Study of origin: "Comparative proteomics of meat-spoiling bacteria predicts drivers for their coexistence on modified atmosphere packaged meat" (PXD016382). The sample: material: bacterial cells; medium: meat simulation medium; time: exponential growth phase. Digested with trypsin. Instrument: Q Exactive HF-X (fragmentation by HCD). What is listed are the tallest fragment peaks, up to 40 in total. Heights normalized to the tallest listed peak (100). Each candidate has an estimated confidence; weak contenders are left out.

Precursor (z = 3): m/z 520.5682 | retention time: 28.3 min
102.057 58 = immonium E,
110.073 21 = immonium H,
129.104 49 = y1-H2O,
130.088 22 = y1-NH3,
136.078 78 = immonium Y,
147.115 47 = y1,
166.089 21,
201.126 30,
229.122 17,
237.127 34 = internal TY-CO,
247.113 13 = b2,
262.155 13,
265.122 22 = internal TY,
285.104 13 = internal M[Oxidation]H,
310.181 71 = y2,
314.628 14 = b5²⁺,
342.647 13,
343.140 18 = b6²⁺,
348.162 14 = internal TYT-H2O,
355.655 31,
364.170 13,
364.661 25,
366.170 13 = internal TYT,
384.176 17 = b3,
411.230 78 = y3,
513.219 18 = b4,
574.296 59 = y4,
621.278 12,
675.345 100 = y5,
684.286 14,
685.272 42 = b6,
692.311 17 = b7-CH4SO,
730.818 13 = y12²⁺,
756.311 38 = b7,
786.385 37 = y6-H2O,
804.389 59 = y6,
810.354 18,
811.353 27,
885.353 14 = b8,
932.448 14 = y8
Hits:
1. VM[Oxidation]HEN[Deamidated]GAETYTYK (confidence 95%)
Chemical formula: C67H98N16O25S | Calculated monoisotopic mass: 1558.6610 Da | Precursor mass error: +14.0 ppm | Share of listed intensity explained: 81% | Precursor neutral mass: 1558.683 Da | Residues whose order the peaks leave open: none